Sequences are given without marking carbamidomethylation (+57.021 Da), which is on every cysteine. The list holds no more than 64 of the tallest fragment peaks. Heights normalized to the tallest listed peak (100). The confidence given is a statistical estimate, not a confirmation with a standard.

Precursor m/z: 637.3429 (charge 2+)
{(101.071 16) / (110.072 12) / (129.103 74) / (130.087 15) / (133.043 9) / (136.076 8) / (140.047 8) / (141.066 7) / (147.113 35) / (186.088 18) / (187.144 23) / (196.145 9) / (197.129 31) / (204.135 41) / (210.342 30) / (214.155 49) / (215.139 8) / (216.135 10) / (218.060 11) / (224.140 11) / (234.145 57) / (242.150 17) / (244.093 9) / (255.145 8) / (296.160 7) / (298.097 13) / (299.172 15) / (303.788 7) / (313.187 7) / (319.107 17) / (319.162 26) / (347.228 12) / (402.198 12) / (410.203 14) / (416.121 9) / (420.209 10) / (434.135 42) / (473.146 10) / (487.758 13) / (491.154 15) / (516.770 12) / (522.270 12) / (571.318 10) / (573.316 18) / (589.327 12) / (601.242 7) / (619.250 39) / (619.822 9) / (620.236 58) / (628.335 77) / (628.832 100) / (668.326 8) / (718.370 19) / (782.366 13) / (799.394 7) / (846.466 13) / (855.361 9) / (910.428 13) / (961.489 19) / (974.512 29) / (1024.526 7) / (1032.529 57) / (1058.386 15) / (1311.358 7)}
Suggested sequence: QLADKENQLSK - 99%
Molecular formula: C53H92N16O20; Monoisotopic mass: 1272.6674 Da; Bonds covered: 10 of 10; Protein match: Lamin-A-like isoform X2 (LOC116306100, A0A6P8IXY5); Order not shown by the fragments: none
Annotation: 101.07 [a1], 129.10 [y1-H2O], 130.09 [y1-NH3], 147.11 [y1], 214.16 [a2], 216.14 [y2-H2O], 224.14 [b2-H2O], 234.15 [y2], 242.15 [b2], 244.09 [int. EN], 296.16 [b3-NH3], 313.19 [b3], 347.23 [y3], 410.20 [b4-H2O], 516.77 [y9++], 571.32 [y5-H2O], 573.32 [y10++], 589.33 [y5], 628.34 [precursor-H2O++], 628.83 [precursor-NH3++], 668.33 [b6-NH3], 718.37 [y6], 782.37 [b7-NH3], 799.39 [b7], 846.47 [y7], 910.43 [b8-NH3], 961.49 [y8], 1032.53 [y9]

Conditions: The origin of the sample is Actinia fragacea. The sample: extract: SDT buffer protein extract, trypsin digest. Digest: trypsin. Instrument: Q Exactive HF, HCD.